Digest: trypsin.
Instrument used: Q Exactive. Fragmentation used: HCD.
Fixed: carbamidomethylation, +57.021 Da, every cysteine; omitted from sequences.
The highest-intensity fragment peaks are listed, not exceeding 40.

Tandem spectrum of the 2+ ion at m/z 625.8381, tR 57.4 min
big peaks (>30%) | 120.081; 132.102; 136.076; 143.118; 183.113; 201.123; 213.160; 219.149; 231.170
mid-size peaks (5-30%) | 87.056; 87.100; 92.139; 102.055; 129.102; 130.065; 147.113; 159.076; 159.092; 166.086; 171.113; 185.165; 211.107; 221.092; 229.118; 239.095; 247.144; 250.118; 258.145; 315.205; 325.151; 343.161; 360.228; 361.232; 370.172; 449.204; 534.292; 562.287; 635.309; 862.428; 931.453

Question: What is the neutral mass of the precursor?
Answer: 1249.662 Da, found by subtracting 1.00728 from the m/z and multiplying the difference by 2.

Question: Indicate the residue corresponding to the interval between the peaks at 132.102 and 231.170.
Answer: The residue mass of valine (V) is 99.068, which matches the gap of 99.068.

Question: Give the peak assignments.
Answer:
m/z 132.102: y1
m/z 136.076: imm(Y)
m/z 213.160: y2-H2O
m/z 221.092: b2
m/z 231.170: y2
m/z 258.145: internal ISG
m/z 449.204: b4
m/z 534.292: a5
m/z 562.287: b5
m/z 862.428: b9
m/z 931.453: b10-H2O

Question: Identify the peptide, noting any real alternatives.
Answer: YGIDISGGVSAVL
Match probability: 0.99

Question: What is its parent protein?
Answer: Protein translocase subunit SecD (secD, A3DDV9, Acetivibrio thermocellus), residues 45 to 57.

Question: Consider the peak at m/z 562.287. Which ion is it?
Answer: For m/z 562.287, the assignment is b5: the first 5 residues (YGIDI), charge 1+.

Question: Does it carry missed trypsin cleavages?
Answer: None.